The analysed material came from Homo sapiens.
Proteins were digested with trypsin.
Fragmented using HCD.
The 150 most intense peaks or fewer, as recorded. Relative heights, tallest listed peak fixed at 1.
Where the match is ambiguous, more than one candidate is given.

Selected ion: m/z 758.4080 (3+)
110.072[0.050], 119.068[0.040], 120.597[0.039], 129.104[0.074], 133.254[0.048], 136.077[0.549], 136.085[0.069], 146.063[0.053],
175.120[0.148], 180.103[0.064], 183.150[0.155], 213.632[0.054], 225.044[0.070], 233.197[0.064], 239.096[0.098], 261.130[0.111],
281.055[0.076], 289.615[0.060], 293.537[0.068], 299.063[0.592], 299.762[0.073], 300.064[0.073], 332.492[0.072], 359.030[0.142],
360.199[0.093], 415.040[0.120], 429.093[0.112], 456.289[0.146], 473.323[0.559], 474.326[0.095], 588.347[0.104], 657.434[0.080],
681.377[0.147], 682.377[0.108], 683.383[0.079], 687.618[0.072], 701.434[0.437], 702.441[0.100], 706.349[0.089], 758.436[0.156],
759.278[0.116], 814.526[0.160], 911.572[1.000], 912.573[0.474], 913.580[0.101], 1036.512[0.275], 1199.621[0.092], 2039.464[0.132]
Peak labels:
175.120  y1
473.323  y4
588.347  y5
701.434  y6
814.526  y7
911.572  y8
456.289  y8++
261.130  b2
360.199  b3
681.377  b6
1036.512  b9
110.072  imm H
136.077  imm Y
474.326  y4 13C
682.377  b6 13C
683.383  b6 13C2
702.441  y6 13C
912.573  y8 13C
913.580  y8 13C2
Suggested sequence: LM[+15.9949]VIHAPEEYYPILDGLKR
Estimated confidence: near certain, 99%
Modified residues: oxidation on M2 | Bond coverage: 10 of 18 | Species: Homo sapiens | Observed mass: 2272.202 Da | Residues the ladder does not order: L1-M2, I4-A6, P7-E9, G16-K18